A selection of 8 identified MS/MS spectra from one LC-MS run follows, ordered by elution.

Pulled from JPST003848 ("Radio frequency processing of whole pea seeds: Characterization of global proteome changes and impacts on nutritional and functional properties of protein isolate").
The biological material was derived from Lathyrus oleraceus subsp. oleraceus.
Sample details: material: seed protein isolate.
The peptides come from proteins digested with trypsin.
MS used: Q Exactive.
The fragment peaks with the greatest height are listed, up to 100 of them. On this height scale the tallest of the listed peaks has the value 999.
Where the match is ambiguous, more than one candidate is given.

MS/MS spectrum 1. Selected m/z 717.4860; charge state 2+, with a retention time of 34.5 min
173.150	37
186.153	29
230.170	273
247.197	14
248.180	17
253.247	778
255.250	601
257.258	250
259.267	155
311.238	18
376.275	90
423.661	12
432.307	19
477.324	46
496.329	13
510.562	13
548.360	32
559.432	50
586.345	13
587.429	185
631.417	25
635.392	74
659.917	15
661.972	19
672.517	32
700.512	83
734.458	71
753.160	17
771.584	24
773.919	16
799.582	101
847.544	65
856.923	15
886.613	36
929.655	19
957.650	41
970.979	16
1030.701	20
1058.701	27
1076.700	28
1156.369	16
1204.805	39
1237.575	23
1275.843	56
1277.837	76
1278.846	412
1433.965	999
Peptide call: [+229.1629]-K[+229.1629]LVSATK[+229.1629], very strong, 99%
Modified residues: a TMT 6/10/11-plex tag on the N-terminus, a TMT 6/10/11-plex tag on K1 and a TMT 6/10/11-plex tag on K7
Chemical formula: C57[13C]12H123N12[15N]3O16
Matched intensity: 45%
Fragment assignments: 230.170 intact tag | 376.275 y1 | 477.324 y2 | 548.360 y3 | 559.432 a1 | 587.429 b1 | 635.392 y4 | 672.517 a2 | 700.512 b2 | 734.458 y5 | 771.584 a3 | 799.582 b3 | 847.544 y6 | 886.613 b4 | 929.655 a5 | 957.650 b5 | 1030.701 a6 | 1058.701 b6 | 1433.965 precursor

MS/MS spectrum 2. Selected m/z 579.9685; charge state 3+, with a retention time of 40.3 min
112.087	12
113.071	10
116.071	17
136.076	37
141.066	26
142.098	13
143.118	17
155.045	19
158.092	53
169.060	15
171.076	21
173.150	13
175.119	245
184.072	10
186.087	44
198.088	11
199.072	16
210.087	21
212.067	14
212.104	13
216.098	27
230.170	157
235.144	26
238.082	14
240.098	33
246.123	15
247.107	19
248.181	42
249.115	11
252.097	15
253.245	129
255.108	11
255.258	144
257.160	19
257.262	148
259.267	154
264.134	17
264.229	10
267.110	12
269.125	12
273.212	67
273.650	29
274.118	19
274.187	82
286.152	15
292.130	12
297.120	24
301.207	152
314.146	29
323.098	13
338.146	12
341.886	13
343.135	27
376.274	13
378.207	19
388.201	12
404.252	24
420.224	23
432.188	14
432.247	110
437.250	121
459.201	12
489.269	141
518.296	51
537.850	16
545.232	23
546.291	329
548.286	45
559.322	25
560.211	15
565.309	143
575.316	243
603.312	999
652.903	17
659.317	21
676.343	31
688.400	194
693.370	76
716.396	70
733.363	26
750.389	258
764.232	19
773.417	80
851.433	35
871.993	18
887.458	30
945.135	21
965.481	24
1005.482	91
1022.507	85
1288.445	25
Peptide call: [+229.1629]-AMGGGIGNTGQQYVR, very strong, 99%
Modified residues: a TMT 6/10/11-plex tag on the N-terminus
Chemical formula: C70[13C]4H121N22[15N]O23S
Matched intensity: 74%
Fragment assignments: 112.087 Imm-R-NH3 | 136.076 Imm-Y | 158.092 y1-NH3 | 175.119 y1 | 186.087 GQ internal | 198.088 NT-H2O internal | 216.098 NT internal | 230.170 intact tag | 257.160 y2-NH3 | 264.134 QY-CO internal | 273.212 a1 | 274.187 y2 | 292.130 QY internal | 301.207 b1 | 314.146 GQQ internal | 404.252 a2 | 420.224 y3-NH3 | 432.247 b2 | 437.250 y3 | 489.269 b3 | 518.296 a4 | 546.291 b4 | 548.286 y4-NH3 | 565.309 y4 | 575.316 a5 | 603.312 b5 | 676.343 y5-NH3 | 688.400 a6 | 693.370 y5 | 716.396 b6 | 733.363 y6-NH3 | 750.389 y6 | 773.417 b7 | 851.433 y7 | 887.458 b8 | 965.481 y8 | 1005.482 y9-NH3 | 1022.507 y9

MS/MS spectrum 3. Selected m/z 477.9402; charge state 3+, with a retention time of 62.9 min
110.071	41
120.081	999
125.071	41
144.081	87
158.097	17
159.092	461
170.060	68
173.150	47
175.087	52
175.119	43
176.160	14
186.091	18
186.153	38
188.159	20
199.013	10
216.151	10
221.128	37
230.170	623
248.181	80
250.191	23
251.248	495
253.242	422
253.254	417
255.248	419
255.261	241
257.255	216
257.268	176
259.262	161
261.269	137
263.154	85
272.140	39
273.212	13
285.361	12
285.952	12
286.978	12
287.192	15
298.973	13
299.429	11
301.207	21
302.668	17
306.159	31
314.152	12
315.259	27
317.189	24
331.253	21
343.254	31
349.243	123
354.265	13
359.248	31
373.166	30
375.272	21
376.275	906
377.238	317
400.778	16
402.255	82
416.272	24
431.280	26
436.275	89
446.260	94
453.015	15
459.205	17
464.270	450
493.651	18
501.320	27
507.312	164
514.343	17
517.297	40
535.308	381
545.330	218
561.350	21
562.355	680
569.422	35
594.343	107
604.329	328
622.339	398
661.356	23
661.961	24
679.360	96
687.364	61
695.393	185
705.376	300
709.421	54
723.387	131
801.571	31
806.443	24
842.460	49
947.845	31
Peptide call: [+229.1629]-FSASTFWK[+229.1629], very strong, 99%
Modified residues: a TMT 6/10/11-plex tag on the N-terminus and a TMT 6/10/11-plex tag on K8
Chemical formula: C64[13C]8H104N12[15N]2O16
Matched intensity: 62%
Fragment assignments: 120.081 Imm-F | 159.092 Imm-W | 230.170 intact tag | 349.243 a1 | 359.248 y1-NH3 | 376.275 y1 | 377.238 b1 | 436.275 a2 | 446.260 b2-H2O | 464.270 b2 | 507.312 a3 | 517.297 b3-H2O | 535.308 b3 | 545.330 y2-NH3 | 562.355 y2 | 594.343 a4 | 604.329 b4-H2O | 622.339 b4 | 695.393 a5 | 705.376 b5-H2O | 709.421 y3 | 723.387 b5

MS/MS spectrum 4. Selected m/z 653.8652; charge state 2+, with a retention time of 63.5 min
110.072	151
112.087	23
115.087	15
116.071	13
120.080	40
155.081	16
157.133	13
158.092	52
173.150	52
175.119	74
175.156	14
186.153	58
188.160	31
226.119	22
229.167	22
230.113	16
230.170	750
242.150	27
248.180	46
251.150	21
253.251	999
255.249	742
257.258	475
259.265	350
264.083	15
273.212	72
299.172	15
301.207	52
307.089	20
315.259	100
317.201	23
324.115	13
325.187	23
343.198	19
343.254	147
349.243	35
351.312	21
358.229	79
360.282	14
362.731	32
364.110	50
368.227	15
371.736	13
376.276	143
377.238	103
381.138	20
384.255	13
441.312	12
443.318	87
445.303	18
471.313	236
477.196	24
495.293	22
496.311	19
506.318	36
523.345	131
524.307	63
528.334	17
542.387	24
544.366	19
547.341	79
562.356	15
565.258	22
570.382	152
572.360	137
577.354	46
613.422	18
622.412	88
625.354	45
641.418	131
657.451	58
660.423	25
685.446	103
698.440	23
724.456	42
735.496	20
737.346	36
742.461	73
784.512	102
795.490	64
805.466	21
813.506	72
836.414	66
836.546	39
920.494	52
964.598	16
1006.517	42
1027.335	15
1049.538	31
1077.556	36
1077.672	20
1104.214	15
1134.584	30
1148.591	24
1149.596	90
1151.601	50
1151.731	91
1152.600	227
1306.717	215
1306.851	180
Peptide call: [+229.1629]-AGLVATALGC[+45.9877]R, strong, 90%
Fragment assignments: 112.087 Imm-R-NH3 | 158.092 y1-NH3 | 175.119 y1 | 230.170 intact tag | 273.212 a1 | 301.207 b1 | 307.089 y2-NH3 | 324.115 y2 | 358.229 b2 | 364.110 y3-NH3 | 381.138 y3 | 443.318 a3 | 471.313 b3 | 477.196 y4-NH3 | 542.387 a4 | 565.258 y5 | 570.382 b4 | 613.422 a5 | 641.418 b5 | 724.456 b6-H2O | 737.346 y7 | 742.461 b6 | 795.490 b7-H2O | 813.506 b7 | 836.414 y8 | 1006.517 y10 | 1306.717 precursor
Further peaks fit a co-eluting peptide: [+229.1629]-LQTLVFK[+229.1629], charge 2, m/z 653.93; its peaks: 376.276 y1 | 523.345 y2 | 572.360 b3 | 622.412 y3 | 685.446 b4 | 735.496 y4 | 784.512 b5 | 836.546 y5 | 964.598 y6

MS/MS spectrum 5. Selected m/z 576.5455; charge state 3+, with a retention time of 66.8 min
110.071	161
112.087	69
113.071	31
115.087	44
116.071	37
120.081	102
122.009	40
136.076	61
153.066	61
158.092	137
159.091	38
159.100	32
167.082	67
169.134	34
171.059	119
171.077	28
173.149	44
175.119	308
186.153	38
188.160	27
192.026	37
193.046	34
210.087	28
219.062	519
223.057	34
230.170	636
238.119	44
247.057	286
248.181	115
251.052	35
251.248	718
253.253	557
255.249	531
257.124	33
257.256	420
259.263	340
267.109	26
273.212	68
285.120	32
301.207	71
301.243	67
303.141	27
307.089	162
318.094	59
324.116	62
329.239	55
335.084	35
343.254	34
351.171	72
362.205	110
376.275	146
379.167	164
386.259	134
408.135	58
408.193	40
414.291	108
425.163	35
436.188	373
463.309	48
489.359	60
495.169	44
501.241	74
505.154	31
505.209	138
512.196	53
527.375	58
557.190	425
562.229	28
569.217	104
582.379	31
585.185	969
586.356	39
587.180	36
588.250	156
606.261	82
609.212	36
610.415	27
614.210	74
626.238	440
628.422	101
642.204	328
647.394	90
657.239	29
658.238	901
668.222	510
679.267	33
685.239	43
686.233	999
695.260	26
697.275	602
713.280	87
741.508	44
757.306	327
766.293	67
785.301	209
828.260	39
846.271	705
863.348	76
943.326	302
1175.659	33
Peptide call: [+229.1629]-C[+45.9877]GC[+45.9877]TVPC[+45.9877]AGGSTC[+45.9877]R, strong, 90%
Fragment assignments: 112.087 Imm-R-NH3 | 158.092 y1-NH3 | 175.119 y1 | 219.062 PC[+45.9877]-CO internal | 223.057 C[+45.9877]T-CO internal | 230.170 intact tag | 247.057 PC[+45.9877] internal | 251.052 C[+45.9877]T internal | 307.089 y2-NH3 | 318.094 PC[+45.9877]A internal | 324.116 y2 | 335.084 C[+45.9877]AGG internal | 351.171 a1 | 379.167 b1 | 408.135 y3-NH3 | 408.193 a2 | 425.163 y3 | 436.188 b2 | 495.169 y4-NH3 | 512.196 y4 | 557.190 a3 | 569.217 y5 | 585.185 b3 | 609.212 y6-NH3 | 626.238 y6 | 658.238 a4 | 668.222 b4-H2O | 679.267 y7-H2O | 686.233 b4 | 697.275 y7 | 757.306 a5 | 785.301 b5 | 828.260 y8-H2O | 846.271 y8 | 943.326 y9

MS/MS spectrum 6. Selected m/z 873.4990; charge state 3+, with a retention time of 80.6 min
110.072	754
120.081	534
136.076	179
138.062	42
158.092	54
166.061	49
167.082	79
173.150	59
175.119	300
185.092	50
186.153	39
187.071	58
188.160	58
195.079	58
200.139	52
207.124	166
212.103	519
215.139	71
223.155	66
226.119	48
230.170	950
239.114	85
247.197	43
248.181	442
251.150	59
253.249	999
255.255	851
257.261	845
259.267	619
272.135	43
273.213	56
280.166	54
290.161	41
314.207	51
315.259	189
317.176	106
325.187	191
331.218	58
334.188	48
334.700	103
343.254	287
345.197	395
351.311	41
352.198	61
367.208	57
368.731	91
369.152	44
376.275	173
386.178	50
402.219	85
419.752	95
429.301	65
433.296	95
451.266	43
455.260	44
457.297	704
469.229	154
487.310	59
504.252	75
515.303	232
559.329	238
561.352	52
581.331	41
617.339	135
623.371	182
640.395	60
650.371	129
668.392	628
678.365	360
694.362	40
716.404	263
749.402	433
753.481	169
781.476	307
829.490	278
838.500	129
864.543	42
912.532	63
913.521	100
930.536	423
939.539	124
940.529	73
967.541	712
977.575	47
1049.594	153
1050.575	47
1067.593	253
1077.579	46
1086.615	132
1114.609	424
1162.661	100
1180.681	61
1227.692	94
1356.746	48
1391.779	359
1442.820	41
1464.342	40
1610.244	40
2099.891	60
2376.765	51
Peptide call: [+229.1629]-INPNIGEFLPNLHTLVLTNNR, strong, 90%
Modified residues: a TMT 6/10/11-plex tag on the N-terminus
Chemical formula: C115[13C]4H193N32[15N]O33
Matched intensity: 53%
Fragment assignments: 110.072 Imm-H | 120.081 Imm-F | 158.092 y1-NH3 | 175.119 y1 | 187.071 GE internal | 212.103 NP internal | 215.139 TL internal | 223.155 LH-CO internal | 230.170 intact tag | 239.114 HT internal | 251.150 LH internal | 272.135 y2-NH3 | 314.207 TLV internal | 315.259 a1 | 325.187 PNI internal | 334.188 LHT-H2O internal | 343.254 b1 | 352.198 LHT internal | 386.178 y3-NH3 | 429.301 a2 | 451.266 HTLV internal | 457.297 b2 | 504.252 y4 | 617.339 y5 | 640.395 a4 | 668.392 b4 | 716.404 y6 | 753.481 a5 | 781.476 b5 | 829.490 y7 | 838.500 b6 | 912.532 y8-H2O | 930.536 y8 | 967.541 b7 | 1049.594 y9-H2O | 1050.575 y9-NH3 | 1067.593 y9 | 1086.615 a8 | 1114.609 b8 | 1162.661 y10-H2O | 1180.681 y10 | 1227.692 b9 | 1391.779 y12

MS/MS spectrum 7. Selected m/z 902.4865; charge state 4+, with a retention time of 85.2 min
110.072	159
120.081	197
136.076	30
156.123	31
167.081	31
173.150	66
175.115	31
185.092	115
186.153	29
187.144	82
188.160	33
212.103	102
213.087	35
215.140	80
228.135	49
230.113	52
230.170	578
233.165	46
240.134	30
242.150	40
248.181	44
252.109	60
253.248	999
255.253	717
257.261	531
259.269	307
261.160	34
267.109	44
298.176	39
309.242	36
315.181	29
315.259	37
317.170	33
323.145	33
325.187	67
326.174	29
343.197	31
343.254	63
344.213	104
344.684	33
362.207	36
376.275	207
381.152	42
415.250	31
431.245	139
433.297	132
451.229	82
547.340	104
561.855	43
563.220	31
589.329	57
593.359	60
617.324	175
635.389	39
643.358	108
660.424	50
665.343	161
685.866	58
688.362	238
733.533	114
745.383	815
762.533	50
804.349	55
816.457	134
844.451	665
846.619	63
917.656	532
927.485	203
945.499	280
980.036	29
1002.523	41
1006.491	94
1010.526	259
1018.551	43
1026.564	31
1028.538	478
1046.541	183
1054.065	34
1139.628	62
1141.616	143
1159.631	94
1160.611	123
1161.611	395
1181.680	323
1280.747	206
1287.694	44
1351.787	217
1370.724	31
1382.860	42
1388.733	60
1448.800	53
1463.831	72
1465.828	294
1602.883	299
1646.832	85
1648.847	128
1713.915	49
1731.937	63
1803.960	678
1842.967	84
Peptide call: [+229.1629]-NSWAGVTTLQTLFVQEHNAVC[+45.9877]DALK[+229.1629]K[+229.1629], strong, 90%
Fragment assignments: 110.072 Imm-H | 120.081 Imm-F | 187.144 TL-CO internal | 212.103 QT-H2O internal | 215.140 TL internal | 228.135 VQ internal | 230.113 QT internal | 230.170 intact tag | 233.165 LF-CO internal | 242.150 LQ internal | 252.109 HN internal | 261.160 LF internal | 267.109 EH internal | 323.145 HNA internal | 325.187 TLQ-H2O internal | 343.197 TLQ internal | 344.213 b1 | 362.207 TLF internal | 376.275 y1 | 381.152 EHN internal | 431.245 b2 | 589.329 a3 | 617.324 b3 | 688.362 b4 | 733.533 y2 | 745.383 b5 | 816.457 a6 | 844.451 b6 | 846.619 y3 | 917.656 y4 | 927.485 b7-H2O | 945.499 b7 | 980.036 y13^2+ | 1018.551 a8 | 1028.538 b8-H2O | 1046.541 b8 | 1141.616 b9-H2O | 1159.631 b9 | 1181.680 y6 | 1280.747 y7 | 1287.694 b10 | 1351.787 y8 | 1370.724 b11-H2O | 1388.733 b11 | 1448.800 y9-NH3 | 1465.828 y9 | 1602.883 y10 | 1713.915 y11-H2O | 1731.937 y11 | 1842.967 y12-NH3

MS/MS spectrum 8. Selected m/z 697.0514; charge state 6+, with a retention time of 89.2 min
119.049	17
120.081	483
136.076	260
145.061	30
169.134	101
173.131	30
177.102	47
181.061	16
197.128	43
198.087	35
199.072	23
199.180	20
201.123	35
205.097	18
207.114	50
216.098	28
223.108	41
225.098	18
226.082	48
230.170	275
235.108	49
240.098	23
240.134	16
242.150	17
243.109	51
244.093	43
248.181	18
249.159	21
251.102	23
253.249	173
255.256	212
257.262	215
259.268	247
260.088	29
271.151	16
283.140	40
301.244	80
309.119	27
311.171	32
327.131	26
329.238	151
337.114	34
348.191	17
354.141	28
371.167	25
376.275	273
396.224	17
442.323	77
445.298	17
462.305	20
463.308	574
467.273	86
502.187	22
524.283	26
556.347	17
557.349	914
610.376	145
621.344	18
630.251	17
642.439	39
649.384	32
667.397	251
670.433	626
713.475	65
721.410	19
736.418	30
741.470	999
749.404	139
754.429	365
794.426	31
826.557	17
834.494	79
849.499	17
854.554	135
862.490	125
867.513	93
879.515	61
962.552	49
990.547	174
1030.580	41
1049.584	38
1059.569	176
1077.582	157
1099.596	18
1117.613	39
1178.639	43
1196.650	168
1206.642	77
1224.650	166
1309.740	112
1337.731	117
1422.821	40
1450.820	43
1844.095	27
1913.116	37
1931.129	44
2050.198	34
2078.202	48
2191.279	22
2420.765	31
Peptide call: [+229.1629]-VLDLAIPVNRPGQLQSFLLSGNQNQQSYLSGFSK[+229.1629], very strong, 99%
Modified residues: a TMT 6/10/11-plex tag on the N-terminus and a TMT 6/10/11-plex tag on K34
Chemical formula: C182[13C]8H304N48[15N]2O55
Matched intensity: 69%
Fragment assignments: 120.081 Imm-F | 136.076 Imm-Y | 145.061 SG internal | 169.134 PV-CO internal | 177.102 GF-CO internal | 197.128 PV internal | 198.087 QS-H2O internal | 201.123 LS internal | 205.097 GF internal | 207.114 SF-CO internal | 216.098 QS internal | 223.108 SY-CO internal | 230.170 intact tag | 235.108 SF internal | 242.150 QL internal | 243.109 NQ internal | 251.102 SY internal | 271.151 NR internal | 283.140 PGQ internal | 301.244 a1 | 311.171 PVN internal | 329.238 b1 | 348.191 SFL internal | 371.167 QNQ internal | 376.275 y1 | 396.224 PGQL internal | 442.323 b2 | 445.298 y2-H2O | 463.308 y2 | 467.273 PVNR internal | 524.283 PGQLQ internal | 557.349 b3 | 610.376 y3 | 621.344 PVNRPG internal | 642.439 a4 | 649.384 y4-H2O | 667.397 y4 | 670.433 b4 | 713.475 a5 | 736.418 y5-H2O | 741.470 b5 | 754.429 y5 | 826.557 a6 | 849.499 y6-H2O | 854.554 b6 | 867.513 y6 | 1030.580 y7 | 1099.596 y8-H2O | 1117.613 y8 | 1844.095 b15 | 1913.116 b16-H2O | 1931.129 b16 | 2050.198 a17 | 2078.202 b17 | 2191.279 b18